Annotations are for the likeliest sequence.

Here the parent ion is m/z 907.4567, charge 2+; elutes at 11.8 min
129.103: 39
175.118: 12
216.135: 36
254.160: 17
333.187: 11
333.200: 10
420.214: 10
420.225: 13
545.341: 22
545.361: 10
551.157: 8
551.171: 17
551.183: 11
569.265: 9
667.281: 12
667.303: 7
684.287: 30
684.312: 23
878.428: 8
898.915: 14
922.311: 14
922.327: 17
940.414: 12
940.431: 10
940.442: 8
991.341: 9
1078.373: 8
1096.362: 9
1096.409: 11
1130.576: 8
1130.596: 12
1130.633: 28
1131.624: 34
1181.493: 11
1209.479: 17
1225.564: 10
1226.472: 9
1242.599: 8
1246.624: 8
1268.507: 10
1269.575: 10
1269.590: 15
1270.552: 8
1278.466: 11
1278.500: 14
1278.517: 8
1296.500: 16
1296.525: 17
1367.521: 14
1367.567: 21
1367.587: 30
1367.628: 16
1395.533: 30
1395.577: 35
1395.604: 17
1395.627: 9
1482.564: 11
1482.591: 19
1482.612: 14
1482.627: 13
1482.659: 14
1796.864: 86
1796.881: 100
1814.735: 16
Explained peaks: {"y1": 175.12, "y5": 545.34, "y11": 1130.63, "b2": 254.16, "b5": 569.27, "b6": 684.29, "b9": 940.41, "b12": 1269.58, "b6-NH3": 667.28}
Peptide: RPGEEDNAAISEVGTIR [strong, 90%]
Mods: none; Chemical formula: C74H124N24O29; Theoretical neutral mass: 1812.8966 Da; Cleavages seen: 6 of 16; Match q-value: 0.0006; Organism: Homo sapiens

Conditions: The sample derives from Homo sapiens. Experimental condition: run type: fraction series; strain: IHW09090; material: HLA-homozygous B lymphoblastoid cells; medium: RPMI with 15% fetal bovine serum and sodium pyruvate; extract: HLA-DQ-bound peptides (SPVL3 antibody affinity eluate); fraction: RP-HPLC fraction 19. Digestion protocol: none (no protease). Source instrument: TripleTOF 5600.